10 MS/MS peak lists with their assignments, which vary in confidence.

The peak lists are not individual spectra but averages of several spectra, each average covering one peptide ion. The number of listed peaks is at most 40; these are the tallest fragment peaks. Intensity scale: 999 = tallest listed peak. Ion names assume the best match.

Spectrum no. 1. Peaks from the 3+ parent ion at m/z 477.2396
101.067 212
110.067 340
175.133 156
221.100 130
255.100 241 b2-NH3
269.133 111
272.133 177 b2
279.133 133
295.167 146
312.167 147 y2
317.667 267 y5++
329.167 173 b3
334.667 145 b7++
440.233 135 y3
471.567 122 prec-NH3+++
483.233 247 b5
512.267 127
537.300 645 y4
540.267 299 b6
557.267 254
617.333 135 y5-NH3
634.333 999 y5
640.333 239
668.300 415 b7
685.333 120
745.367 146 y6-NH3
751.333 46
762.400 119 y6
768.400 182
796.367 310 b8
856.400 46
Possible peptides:
- DRGPGGQQPPQHR: 99%
Monoisotopic mass: 1428.6971 Da

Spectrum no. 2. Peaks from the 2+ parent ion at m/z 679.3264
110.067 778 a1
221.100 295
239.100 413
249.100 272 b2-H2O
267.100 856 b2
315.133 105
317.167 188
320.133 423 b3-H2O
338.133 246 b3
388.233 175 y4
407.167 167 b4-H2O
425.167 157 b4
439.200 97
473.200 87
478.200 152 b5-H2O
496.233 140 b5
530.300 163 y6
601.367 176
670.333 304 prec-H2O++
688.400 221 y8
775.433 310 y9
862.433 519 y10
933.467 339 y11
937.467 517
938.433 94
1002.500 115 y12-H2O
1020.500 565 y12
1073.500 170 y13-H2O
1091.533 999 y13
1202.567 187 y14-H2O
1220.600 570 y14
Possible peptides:
- HEASASSSAAAAAAR: 99%
Monoisotopic mass: 1356.6382 Da

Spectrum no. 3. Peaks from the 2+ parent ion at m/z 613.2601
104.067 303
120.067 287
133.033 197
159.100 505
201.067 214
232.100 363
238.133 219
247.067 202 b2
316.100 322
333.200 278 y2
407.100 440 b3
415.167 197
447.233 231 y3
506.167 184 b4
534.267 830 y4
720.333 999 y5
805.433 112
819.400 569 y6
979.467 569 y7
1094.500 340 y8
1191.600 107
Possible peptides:
- MDC(cam)VWSNWK: 99%
Monoisotopic mass: 1224.5056 Da

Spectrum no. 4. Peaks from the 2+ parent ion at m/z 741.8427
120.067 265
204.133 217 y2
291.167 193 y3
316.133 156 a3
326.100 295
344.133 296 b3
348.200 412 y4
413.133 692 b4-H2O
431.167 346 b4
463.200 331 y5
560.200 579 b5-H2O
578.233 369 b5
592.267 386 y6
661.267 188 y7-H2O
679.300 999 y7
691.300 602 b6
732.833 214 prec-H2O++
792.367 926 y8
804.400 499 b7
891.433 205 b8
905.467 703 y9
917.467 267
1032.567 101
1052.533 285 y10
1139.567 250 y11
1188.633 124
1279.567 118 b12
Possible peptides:
- C(pyrocam)TVSFLLSEDGSGK: 99%
Monoisotopic mass: 1481.6708 Da

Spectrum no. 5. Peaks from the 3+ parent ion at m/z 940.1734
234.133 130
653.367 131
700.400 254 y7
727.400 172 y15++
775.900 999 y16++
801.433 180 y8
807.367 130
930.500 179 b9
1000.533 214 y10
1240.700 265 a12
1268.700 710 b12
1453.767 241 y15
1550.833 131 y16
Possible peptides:
- SISQTVTGRPLQPPPTSAAQTPAQGLSK: 60%

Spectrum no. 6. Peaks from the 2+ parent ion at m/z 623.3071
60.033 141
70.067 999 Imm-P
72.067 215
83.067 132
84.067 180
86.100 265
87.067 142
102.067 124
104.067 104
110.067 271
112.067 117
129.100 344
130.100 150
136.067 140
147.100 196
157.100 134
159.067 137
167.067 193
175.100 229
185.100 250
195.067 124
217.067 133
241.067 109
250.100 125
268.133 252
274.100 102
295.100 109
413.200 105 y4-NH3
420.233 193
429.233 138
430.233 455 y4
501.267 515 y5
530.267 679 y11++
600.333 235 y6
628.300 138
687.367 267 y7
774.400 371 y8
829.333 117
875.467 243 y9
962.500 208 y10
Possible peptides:
- DAPSTSSVAPASR: 99%
Monoisotopic mass: 1244.5997 Da

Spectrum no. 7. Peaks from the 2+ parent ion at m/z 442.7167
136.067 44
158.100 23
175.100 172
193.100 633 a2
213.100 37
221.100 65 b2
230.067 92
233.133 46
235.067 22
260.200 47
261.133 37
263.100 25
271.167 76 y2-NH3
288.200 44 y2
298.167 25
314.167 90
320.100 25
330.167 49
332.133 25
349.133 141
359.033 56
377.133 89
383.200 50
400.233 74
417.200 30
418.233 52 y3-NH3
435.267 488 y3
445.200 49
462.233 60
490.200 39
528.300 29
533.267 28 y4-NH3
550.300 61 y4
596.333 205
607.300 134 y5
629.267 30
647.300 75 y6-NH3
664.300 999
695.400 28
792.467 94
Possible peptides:
- GYGGDFLR: 99%
Monoisotopic mass: 883.4188 Da

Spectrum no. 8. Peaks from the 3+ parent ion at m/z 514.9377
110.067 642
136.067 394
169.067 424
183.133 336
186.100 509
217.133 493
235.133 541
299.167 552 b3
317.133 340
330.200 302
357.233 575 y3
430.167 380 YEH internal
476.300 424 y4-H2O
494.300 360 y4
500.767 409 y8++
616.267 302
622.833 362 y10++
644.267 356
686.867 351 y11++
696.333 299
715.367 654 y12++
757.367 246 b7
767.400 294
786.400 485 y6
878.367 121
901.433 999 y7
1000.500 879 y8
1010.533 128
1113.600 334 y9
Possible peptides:
- LGQMIVDYEHPLK: 99%
Monoisotopic mass: 1541.7912 Da

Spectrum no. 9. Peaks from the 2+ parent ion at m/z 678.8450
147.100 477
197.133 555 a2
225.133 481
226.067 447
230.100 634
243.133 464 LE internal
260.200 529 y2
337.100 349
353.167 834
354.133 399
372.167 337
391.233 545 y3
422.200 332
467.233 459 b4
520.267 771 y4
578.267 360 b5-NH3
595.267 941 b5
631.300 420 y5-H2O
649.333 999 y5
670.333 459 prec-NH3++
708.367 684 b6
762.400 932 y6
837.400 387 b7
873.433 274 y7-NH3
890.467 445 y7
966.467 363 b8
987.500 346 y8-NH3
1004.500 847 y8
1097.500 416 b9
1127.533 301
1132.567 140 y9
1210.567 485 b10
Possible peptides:
- Q(pyro)IQNQLEEMLK: 99%
Monoisotopic mass: 1355.6755 Da

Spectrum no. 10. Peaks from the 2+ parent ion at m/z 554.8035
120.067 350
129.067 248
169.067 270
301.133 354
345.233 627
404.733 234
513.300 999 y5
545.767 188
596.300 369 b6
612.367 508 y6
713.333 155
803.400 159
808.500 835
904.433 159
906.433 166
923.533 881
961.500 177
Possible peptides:
- GQDPVVPAPTK: 90%
Monoisotopic mass: 1107.5924 Da

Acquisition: Species of origin: Rattus norvegicus. Fragmentation method: CID.